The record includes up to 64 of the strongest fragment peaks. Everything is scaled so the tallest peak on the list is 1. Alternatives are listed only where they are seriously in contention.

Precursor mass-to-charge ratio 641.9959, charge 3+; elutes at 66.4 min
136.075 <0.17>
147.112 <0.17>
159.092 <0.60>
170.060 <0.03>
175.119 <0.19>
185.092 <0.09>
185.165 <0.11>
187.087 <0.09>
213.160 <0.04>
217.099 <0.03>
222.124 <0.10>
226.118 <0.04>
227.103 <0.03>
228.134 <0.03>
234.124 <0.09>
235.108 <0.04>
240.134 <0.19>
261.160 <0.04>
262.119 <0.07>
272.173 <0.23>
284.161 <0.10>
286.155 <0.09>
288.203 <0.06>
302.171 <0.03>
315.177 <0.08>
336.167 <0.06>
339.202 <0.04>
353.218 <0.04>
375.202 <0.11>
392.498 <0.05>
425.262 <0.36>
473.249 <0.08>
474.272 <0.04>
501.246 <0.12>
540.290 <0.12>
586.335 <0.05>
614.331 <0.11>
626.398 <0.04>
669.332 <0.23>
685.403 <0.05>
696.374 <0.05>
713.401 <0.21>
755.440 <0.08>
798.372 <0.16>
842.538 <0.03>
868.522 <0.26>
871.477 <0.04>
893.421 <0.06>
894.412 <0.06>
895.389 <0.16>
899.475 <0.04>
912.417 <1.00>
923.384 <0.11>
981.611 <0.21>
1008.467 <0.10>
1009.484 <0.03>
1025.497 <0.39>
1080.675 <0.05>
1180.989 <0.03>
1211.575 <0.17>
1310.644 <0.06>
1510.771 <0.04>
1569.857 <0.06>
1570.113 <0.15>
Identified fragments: 175.119 (y1+), 288.203 (y2+), 425.262 (y3+), 540.290 (y4+), 669.332 (y5+), 798.372 (y6+), 912.417 (y7+), 1025.497 (y8+), 1211.575 (y9+), 1310.644 (y10+), 240.134 (b2+), 501.246 (b4+), 614.331 (b5+), 713.401 (b6+), 899.475 (b7+), 894.412 (y7-H2O+), 895.389 (y7-NH3+), 1008.467 (y8-NH3+), 222.124 (b2-H2O+), 336.167 (b3-H2O+), 696.374 (b6-NH3+), 473.249 (a4+), 586.335 (a5+), 685.403 (a6+), 871.477 (a7+), 185.165 (internal LV-CO), 213.160 (internal LV), 228.134 (internal IN), 234.124 (internal NF-CO), 261.160 (internal FL), 262.119 (internal NF), 286.155 (internal VW), 375.202 (internal NFL), 474.272 (internal NFLV), 159.092 (immonium W)
Peptide: [-17.0265]-QKNFLVWINEEDHIR
Confidence: almost certain
Share of listed intensity explained: 69%; Order not shown by the fragments: Q1-K2, N3-F4
Probable co-eluting peptide: TTVLLEQLIPR [z=2] - 272.173 (y2+), 302.171 (b3+), 626.398 (y5+), 755.440 (y6+), 868.522 (y7+), 981.611 (y8+), 1080.675 (y9+)

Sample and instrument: The sample analysed here came from Schistosoma mansoni. Sample details: material: esophageal fragment; time: adult, 45 days after mouse infection. Protein cleavage by trypsin.